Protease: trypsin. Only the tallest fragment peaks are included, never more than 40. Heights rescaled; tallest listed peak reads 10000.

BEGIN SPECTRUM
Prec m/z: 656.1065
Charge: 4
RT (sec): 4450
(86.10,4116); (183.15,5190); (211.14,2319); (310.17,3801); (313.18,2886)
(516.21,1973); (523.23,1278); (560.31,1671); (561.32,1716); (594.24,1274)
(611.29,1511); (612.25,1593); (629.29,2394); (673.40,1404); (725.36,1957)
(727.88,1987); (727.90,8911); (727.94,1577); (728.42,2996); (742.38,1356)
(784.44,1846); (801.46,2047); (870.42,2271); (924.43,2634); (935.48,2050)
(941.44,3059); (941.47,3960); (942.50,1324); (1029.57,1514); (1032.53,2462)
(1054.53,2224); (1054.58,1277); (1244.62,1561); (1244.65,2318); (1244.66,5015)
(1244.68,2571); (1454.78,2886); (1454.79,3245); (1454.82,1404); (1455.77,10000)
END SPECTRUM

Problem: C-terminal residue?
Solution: K, lysine.

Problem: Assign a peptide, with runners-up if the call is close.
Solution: {"DANNTLIQALIPISQDLQIHIYK": "99%"}

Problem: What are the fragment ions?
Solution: int. IP-CO = 183.15; int. IP = 211.14; y2 = 310.17; int. IQA = 313.18; b5 = 516.21; y4 = 560.31; b6-H2O = 611.29; b6-NH3 = 612.25; b6 = 629.29; y5 = 673.40; b7-NH3 = 725.36; y12^2 = 727.90; b7 = 742.38; y13^2 = 784.44; y6 = 801.46; b8 = 870.42; b9-NH3 = 924.43; b9 = 941.47; y8 = 1029.57; b10 = 1054.53; y10 = 1244.66; y22-H2O^2 = 1244.68; y12 = 1454.79

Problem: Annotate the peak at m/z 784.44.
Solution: The signal at m/z 784.44 is annotated y13^2: the last 13 residues (IPISQDLQIHIYK), charge 2+.

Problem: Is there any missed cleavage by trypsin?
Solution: Missed cleavages: none.

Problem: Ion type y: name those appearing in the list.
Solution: y2, y4, y5, y6, y8, y10, y12 and y13.

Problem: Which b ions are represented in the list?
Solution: b5, b6, b7, b8, b9 and b10.